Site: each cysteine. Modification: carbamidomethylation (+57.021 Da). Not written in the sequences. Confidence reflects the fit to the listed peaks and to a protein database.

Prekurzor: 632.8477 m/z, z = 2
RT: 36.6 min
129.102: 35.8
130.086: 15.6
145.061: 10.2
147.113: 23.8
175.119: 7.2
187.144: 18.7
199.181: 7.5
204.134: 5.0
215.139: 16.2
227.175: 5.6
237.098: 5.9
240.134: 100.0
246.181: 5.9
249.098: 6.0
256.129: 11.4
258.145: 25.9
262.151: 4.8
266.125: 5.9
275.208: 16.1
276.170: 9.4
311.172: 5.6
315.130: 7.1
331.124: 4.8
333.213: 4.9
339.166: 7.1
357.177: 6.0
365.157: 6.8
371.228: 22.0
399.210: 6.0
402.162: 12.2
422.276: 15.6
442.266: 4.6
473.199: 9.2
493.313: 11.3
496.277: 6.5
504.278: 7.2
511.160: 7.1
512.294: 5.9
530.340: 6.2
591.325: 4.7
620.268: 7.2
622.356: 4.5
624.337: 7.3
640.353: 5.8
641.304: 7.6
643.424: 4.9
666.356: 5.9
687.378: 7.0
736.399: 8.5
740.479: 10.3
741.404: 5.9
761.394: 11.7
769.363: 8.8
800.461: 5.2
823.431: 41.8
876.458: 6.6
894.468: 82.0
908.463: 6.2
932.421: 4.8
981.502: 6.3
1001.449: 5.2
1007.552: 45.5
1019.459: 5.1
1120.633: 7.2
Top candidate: (carb)-TLLASNEAFKK
Conf.: near certain
Modified residues: carbamylation on the N-terminus | Formula: C56H93N15O18 | Precursor error: -1.1 ppm | Bonds covered: 10 of 10 | Measured neutral mass: 1263.681 Da
Assigned peaks:
240.134 b2-18
894.468 y8
1007.552 y9
823.431 y7
129.102 y1-18
258.145 b2
147.113 y1
371.228 b3
275.208 y2
130.086 y1-17
422.276 y3
402.162 internal ASNE
493.313 y4
145.061 b1
276.170 internal FK
736.399 y6
199.181 internal LL-28
624.337 parent-17^2+
1120.633 y10
504.278 y9^2+
315.130 internal NEA
876.458 y8-18
227.175 internal LL
331.124 internal SNE
442.266 b4
622.356 y5

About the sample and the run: The material is from Homo sapiens. Conditions of this sample: clinical group: histologically normal; time: adult; material: natural killer cells; extract: basic reversed-phase peptide fractionation; method: basic reversed-phase fractionation, LTQ Orbitrap Elite; fraction: 09. Fragmentation: HCD.